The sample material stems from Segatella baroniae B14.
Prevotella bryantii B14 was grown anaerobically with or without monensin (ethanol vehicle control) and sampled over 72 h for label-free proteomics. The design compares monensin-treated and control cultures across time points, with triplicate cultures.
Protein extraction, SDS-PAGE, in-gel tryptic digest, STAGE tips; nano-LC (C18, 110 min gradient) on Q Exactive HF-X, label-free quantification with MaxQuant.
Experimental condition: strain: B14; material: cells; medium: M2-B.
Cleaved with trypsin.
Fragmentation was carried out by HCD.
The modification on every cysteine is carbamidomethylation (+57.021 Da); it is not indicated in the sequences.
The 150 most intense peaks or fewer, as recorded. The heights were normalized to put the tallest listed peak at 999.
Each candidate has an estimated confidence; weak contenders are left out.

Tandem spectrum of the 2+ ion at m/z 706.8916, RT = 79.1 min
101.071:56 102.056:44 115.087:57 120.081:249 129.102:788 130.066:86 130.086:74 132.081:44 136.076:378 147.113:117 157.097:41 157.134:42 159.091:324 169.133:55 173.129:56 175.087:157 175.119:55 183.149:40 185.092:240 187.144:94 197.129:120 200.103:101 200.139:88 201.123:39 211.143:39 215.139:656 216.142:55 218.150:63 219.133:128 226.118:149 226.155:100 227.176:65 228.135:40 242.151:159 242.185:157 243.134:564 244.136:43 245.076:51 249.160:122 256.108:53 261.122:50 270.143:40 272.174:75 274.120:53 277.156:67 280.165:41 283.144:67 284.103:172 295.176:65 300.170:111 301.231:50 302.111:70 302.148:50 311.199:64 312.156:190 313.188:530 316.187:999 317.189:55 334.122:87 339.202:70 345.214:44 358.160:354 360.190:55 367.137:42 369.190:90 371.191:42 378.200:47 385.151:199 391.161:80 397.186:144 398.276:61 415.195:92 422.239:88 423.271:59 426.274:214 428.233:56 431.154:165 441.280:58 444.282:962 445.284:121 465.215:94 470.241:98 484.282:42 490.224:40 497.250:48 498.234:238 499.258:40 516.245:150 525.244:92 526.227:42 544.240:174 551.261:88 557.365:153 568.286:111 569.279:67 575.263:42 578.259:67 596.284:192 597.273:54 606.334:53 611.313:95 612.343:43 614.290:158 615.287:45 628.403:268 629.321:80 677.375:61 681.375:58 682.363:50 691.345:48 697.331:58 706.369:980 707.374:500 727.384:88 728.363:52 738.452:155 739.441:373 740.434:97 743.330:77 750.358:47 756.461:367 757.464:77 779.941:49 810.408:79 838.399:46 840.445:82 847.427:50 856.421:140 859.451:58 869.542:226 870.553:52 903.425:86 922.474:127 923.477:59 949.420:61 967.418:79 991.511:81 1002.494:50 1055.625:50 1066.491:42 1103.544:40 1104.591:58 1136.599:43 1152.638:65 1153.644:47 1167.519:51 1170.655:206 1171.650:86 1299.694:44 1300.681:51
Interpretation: IES(fo)WLQAIKPSL
Conf.: 85%
Not ruled out: something else (confidence 15%)
Elemental formula: C66H105N15O19; Bond coverage: 10 of 11; Species: Segatella baroniae; Precursor neutral mass: 1411.769 Da; Residues whose order the peaks leave open: S11-L12
Fragment annotation: 316.187 = y3 | 444.282 = y4 | 215.139 = a2 | 243.134 = b2 | 313.188 = int(LQA) | 739.441 = y7-NH3 | 756.461 = y7 | 358.160 = b3 | 159.091 = imm(W) | 628.403 = y6 | 185.092 = int(PS) | 869.542 = y8 | 426.274 = y4-H2O | 1170.655 = y10 | 544.240 = b4 | 284.103 = int(S(fo)W-H2O) | 431.154 = int(ES(fo)W) | 242.151 = int(LQ) | 242.185 = int(IK) | 738.452 = y7-H2O | 557.365 = y5 | 516.245 = a4 | 397.186 = int(S(fo)WL-H2O) | 856.421 = b7 | 219.133 = y2 | 445.284 = y4 isotope | 300.170 = int(WL) | 200.103 = int(QA) | 226.155 = int(KP) | 415.195 = int(S(fo)WL) | 1171.650 = y10 isotope | 757.464 = y7 isotope | 272.174 = int(WL-CO) | 302.111 = int(S(fo)W) | 1152.638 = y10-H2O | 441.280 = int(QAIK) | 101.071 = imm(Q) | 216.142 = a2 isotope | 317.189 = y3 isotope | 274.120 = int(S(fo)W-CO) | 870.553 = y8 isotope | 245.076 = int(ES(fo)) | 1055.625 = y9 | 1153.644 = y10-H2O isotope | 102.056 = imm(E) | 1299.694 = y11 | 244.136 = b2 isotope | 526.227 = b4-H2O | 157.097 = int(PS-CO) | 201.123 = y2-H2O